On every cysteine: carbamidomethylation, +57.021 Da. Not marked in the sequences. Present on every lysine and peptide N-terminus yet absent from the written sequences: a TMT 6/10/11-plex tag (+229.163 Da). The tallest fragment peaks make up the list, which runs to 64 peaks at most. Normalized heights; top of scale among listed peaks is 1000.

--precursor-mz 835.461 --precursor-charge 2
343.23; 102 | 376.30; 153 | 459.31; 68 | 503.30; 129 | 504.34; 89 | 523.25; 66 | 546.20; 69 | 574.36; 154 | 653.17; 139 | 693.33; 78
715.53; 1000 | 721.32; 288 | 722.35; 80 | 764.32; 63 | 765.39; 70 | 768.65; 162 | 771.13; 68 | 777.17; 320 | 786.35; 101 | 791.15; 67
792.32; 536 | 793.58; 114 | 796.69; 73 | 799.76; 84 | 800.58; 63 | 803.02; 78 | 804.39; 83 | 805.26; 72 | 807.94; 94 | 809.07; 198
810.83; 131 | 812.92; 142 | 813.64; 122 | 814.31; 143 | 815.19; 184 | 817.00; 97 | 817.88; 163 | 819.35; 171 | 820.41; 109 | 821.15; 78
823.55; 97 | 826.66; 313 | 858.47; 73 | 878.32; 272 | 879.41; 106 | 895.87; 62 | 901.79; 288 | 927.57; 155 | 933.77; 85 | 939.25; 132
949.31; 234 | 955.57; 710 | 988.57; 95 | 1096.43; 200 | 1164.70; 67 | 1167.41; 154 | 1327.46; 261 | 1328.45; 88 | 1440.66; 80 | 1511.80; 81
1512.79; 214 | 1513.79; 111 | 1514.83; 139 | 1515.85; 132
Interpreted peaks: 376.30 y1; 715.53 y4; 878.32 y5; 949.31 y6; 1096.43 y7; 1167.41 y8; 1327.46 y9; 343.23 b1; 503.30 b2; 574.36 b3; 721.32 b4; 792.32 b5; 955.57 b6; 546.20 a3; 693.33 a4; 764.32 a5; 826.66 p-H2O++; 722.35 b4 iso1; 879.41 y5 iso1; 1328.45 y9 iso1
Best match: LCAFAYPNQK
Estimated probability: 99%
PTMs: only the fixed ones
Elemental formula: C71[13C]8H122N16[15N]2O19S
Matched intensity: 49%
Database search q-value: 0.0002
Species: Homo sapiens
Neutral mass: 1668.907 Da
Order not shown by the fragments: P7-Q9

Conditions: Sample species: Homo sapiens. Experimental condition: run type: fraction series; material: hiPSC-derived pancreatic endocrine cells and adult pancreatic islets (mixed in TMT pool); extract: basic pH reversed-phase peptide fraction. Proteolysis: trypsin. Note that the data were acquired on Orbitrap Fusion with CID fragmentation. Expect fragment mass errors of up to 0.5 m/z.